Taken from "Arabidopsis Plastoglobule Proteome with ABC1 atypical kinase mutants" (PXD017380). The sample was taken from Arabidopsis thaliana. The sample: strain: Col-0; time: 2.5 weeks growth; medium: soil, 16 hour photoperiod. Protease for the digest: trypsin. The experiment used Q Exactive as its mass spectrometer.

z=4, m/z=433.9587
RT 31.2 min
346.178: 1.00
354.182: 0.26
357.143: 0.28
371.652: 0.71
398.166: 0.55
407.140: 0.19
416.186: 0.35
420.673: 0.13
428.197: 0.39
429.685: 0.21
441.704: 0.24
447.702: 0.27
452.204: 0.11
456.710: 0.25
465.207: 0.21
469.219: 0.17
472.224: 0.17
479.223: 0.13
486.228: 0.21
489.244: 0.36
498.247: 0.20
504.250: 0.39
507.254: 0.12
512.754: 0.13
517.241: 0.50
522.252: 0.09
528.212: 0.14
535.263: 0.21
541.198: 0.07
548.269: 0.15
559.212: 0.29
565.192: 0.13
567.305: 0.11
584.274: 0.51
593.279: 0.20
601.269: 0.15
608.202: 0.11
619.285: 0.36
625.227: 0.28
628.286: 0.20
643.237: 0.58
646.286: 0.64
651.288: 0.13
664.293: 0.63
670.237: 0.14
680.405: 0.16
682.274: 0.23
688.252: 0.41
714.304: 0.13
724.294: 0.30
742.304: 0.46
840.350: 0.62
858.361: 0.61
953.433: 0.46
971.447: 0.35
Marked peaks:
* 346.178 = y(3)
* 504.250 = y(5)
* 643.237 = y(6)
* 742.304 = y(7)
* 371.652 = y(7)^2+
* 428.197 = y(8)^2+
* 535.263 = y(10)^2+
* 664.293 = b(6)
* 416.186 = y(4)-NH3
* 625.227 = y(6)-H2O
* 724.294 = y(7)-H2O
* 354.182 = b(4)-H2O
* 517.241 = b(5)-H2O
* 646.286 = b(6)-H2O
Peptide: EKGGYEITIVDASNGR plus an aluminium ion in place of three protons (+23.958 Da), site not determined [possible, 40%]
Neutral mass: 1731.806 Da